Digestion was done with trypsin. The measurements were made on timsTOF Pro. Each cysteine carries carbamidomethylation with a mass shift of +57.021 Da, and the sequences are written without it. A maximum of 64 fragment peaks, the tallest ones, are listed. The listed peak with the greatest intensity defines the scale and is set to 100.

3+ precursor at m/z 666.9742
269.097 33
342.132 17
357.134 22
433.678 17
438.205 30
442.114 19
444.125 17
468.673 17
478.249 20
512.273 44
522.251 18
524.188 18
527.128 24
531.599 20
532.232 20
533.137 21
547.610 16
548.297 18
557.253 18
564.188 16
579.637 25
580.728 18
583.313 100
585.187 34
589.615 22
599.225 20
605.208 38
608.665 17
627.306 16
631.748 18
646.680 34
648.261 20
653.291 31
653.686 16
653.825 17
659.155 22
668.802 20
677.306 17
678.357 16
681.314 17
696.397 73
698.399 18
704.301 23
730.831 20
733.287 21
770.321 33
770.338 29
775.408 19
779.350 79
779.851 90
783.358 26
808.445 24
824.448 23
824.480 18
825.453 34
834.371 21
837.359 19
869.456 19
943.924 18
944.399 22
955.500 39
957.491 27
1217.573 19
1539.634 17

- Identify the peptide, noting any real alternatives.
  - LAEQPEDCTMQLADHIK | confident, 99%

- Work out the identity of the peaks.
  478.25 -> y8^2; 512.27 -> y4; 522.25 -> b5-NH3; 583.31 -> y5; 696.40 -> y6; 730.83 -> y12^2; 770.34 -> y13-H2O^2; 779.35 -> y13^2; 779.85 -> y13^2+i; 783.36 -> b7; 824.45 -> y7; 834.37 -> y14-H2O^2; 955.50 -> y8

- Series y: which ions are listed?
  y4, y5, y6, y7, y8, y12 and y13.

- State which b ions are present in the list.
  b7.

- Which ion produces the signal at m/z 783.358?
  m/z 783.358 = b7; the first 7 residues (LAEQPED), charge 1+.